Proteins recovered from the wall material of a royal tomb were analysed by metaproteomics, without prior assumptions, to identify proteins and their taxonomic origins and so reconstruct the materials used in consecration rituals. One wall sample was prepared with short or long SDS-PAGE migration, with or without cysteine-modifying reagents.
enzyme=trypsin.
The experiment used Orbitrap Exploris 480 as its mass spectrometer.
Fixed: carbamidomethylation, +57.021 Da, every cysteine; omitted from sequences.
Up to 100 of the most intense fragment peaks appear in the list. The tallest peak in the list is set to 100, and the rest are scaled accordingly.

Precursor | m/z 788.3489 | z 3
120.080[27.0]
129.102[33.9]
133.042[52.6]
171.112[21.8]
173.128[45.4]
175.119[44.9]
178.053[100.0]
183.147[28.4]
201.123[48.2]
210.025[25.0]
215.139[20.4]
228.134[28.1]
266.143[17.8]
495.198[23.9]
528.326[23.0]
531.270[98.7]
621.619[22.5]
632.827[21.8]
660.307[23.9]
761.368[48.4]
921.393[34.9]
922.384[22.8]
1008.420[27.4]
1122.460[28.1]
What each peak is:
133.042  imm(C(cam))
173.128  a2
175.119  y1
201.123  b2
266.143  y4²⁺
531.270  y4
660.307  y5
761.368  y6
921.393  y7
1008.420  y8
1122.460  y9
Match: SLCSPCGPTPLANSCTEPCVR
Conf.: 90%
Modifications: only the fixed ones; Elemental formula: C94H155N29O34S4; Calculated mass: 2362.0174 Da; Share of listed intensity explained: 54%; Backbone bonds with an ion: 8 of 20; Observed mass: 2362.025 Da; Order not fixed by the main ion series: S1-L2, C3-A12, P18-V20